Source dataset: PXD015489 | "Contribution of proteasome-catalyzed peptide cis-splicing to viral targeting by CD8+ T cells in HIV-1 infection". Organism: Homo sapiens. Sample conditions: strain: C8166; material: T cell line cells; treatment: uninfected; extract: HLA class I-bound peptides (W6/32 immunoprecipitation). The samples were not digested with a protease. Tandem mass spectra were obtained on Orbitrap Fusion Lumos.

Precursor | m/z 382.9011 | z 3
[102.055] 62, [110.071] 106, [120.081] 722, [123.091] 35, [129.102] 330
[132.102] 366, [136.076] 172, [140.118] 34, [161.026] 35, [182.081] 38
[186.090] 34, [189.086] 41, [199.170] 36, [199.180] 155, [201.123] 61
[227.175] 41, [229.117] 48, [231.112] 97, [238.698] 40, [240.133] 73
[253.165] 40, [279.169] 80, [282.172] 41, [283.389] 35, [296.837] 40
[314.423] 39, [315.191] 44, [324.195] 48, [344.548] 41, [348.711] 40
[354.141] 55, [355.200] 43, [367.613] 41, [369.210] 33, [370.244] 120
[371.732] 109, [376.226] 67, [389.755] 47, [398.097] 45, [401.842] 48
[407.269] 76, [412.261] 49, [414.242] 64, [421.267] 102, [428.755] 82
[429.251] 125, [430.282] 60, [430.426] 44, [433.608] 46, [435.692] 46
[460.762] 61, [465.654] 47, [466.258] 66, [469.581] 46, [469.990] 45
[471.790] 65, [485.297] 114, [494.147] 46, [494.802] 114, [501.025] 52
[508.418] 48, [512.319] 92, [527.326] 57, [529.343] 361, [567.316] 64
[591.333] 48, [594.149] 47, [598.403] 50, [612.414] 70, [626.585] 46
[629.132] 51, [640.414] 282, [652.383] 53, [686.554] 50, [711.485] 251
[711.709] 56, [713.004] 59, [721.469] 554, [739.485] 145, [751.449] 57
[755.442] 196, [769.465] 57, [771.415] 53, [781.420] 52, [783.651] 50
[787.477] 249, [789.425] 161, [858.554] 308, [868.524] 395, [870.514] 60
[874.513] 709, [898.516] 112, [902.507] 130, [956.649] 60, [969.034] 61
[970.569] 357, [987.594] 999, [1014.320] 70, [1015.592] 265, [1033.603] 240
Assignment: LLREKVEFL
Probability: 99%
Other possibilities: -
Formula: C54H91N13O14
Precursor mass error: +0.5 ppm
Share of listed intensity explained: 43%
Cleavages seen: 7 of 8
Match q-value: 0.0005
Taxon: Homo sapiens
Precursor neutral mass: 1145.681 Da
Order not shown by the fragments: R3-E4
Peak identities:
102.055,E immonium
120.081,F immonium
132.102,y1
199.180,a2
227.175,b2
279.169,y2
370.244,b6^2+
414.242,internal REK
460.762,y7^2+
512.319,b4
527.326,internal LREK
612.414,a5
640.414,b5
711.485,a6
721.469,b6-H2O
739.485,b6
868.524,b7
902.507,y7-H2O
987.594,a8
1015.592,b8
1033.603,y8